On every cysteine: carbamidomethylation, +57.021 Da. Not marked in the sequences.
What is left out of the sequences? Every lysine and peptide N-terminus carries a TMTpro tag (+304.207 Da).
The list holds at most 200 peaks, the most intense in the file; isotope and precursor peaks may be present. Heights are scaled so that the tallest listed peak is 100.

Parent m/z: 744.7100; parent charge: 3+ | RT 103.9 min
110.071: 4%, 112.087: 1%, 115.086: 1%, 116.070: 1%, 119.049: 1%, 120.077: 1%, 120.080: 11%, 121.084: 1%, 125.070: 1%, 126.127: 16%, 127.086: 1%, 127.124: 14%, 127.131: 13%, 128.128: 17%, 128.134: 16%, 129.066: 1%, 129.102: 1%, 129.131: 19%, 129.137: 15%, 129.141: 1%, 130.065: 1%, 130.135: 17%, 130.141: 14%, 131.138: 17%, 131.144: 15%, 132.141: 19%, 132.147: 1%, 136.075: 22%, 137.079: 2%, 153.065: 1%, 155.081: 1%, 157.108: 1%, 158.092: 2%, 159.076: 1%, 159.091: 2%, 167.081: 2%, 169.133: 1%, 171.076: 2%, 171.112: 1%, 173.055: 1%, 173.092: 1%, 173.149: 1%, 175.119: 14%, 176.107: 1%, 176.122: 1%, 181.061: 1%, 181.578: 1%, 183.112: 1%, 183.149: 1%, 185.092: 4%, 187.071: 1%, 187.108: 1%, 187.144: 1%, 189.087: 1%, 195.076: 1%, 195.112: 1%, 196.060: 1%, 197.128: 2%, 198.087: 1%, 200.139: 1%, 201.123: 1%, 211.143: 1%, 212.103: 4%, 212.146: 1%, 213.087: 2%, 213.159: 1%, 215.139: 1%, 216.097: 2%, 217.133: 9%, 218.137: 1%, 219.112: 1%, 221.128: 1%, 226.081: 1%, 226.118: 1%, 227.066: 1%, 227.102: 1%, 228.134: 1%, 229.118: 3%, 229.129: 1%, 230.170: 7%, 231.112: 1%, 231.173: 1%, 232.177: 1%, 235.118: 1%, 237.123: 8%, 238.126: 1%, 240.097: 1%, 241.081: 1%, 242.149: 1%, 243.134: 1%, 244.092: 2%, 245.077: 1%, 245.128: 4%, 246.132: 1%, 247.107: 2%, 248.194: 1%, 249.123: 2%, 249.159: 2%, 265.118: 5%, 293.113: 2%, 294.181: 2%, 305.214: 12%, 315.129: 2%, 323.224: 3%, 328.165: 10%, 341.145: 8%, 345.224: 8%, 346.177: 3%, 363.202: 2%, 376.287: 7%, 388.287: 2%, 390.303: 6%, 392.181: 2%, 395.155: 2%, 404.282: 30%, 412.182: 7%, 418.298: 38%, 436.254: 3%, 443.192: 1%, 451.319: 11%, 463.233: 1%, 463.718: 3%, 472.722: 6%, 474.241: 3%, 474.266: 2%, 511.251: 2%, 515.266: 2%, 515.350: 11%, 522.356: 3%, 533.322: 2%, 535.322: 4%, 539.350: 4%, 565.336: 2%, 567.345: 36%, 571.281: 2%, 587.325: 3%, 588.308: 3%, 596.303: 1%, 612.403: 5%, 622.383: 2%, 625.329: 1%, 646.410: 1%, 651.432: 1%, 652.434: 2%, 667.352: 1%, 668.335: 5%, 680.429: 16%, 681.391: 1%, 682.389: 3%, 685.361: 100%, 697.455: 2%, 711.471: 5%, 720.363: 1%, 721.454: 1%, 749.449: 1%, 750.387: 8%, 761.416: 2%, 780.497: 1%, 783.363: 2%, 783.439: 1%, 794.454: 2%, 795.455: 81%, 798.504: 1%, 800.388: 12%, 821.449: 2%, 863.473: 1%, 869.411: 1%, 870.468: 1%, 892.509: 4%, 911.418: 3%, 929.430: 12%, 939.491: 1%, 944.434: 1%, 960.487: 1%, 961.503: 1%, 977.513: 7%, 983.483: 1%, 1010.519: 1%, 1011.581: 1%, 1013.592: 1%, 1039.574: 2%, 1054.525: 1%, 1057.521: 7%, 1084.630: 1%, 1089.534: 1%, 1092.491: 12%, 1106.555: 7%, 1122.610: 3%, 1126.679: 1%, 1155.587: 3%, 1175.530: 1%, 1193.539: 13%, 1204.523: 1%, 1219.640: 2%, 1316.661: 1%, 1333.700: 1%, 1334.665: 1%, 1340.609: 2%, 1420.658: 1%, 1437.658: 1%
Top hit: VYIDPFTYEDPNEAVR (secure, 99%)
Mods: only the fixed ones
Chemical formula: C96[13C]7H151N21[15N]2O32
Matched intensity: 74%
Stretches of unproven order: A14-V15
Fragment matches: 175.119 -> y1, 345.224 -> y3, 474.266 -> y4, 588.308 -> y5, 685.361 -> y6, 800.388 -> y7, 929.430 -> y8, 1092.491 -> y9, 1193.539 -> y10, 1340.609 -> y11, 1437.658 -> y12, 404.282 -> b1, 567.345 -> b2, 680.429 -> b3, 795.455 -> b4, 892.509 -> b5, 1039.574 -> b6, 157.108 -> y1-H2O, 158.092 -> y1-NH3, 571.281 -> y5-NH3, 667.352 -> y6-H2O, 668.335 -> y6-NH3, 783.363 -> y7-NH3, 392.181 -> y7-NH3++, 911.418 -> y8-H2O, 1175.530 -> y10-H2O, 1122.610 -> b7-H2O, 376.287 -> a1, 539.350 -> a2, 652.434 -> a3, 1011.581 -> a6, 171.112 -> internal AV, 185.092 -> internal DP-CO, 201.123 -> internal ID-CO, 212.103 -> internal PN, 213.087 -> internal DP, 216.097 -> internal NE-CO, 217.133 -> internal PF-CO, 221.128 -> internal FT-CO, 226.081 -> internal NE-H2O, 227.066 -> internal ED-H2O, 229.118 -> internal ID, 231.112 -> internal FT-H2O, 237.123 -> internal TY-CO, 244.092 -> internal NE, 245.077 -> internal ED, 245.128 -> internal PF, 247.107 -> internal TY-H2O, 249.123 -> internal FT, 265.118 -> internal TY, 293.113 -> internal YE, 315.129 -> internal NEA, 328.165 -> internal PFT-H2O, 341.145 -> internal PNE, 346.177 -> internal PFT, 412.182 -> internal PNEA, 511.251 -> internal PNEAV, 112.087 -> immonium R-NH3, 120.080 -> immonium F, 136.075 -> immonium Y, 305.214 -> intact tag, 126.127 -> tag reporter, 127.124 -> tag reporter, 127.131 -> tag reporter, 128.128 -> tag reporter, 128.134 -> tag reporter, 129.131 -> tag reporter, 129.137 -> tag reporter, 129.141 -> tag reporter, 130.135 -> tag reporter, 130.141 -> tag reporter, 131.138 -> tag reporter, 131.144 -> tag reporter, 132.141 -> tag reporter, 132.147 -> tag reporter, 121.084 -> immonium F M+1, 137.079 -> immonium Y M+1, 176.122 -> y1 M+1, 218.137 -> internal PF-CO M+1, 238.126 -> internal TY-CO M+1, 246.132 -> internal PF M+1
Probably co-isolated: DHADSNIVIMLVGNK (3+, m/z 745.42): 451.319 -> y1, 622.383 -> y3, 721.454 -> y4, 944.434 -> b6, 1057.521 -> b7

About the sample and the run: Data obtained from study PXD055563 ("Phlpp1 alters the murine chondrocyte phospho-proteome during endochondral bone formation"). The sample originates from Mus musculus. The protein sample was treated with trypsin for digestion. For these measurements the instrument was Orbitrap Fusion Lumos.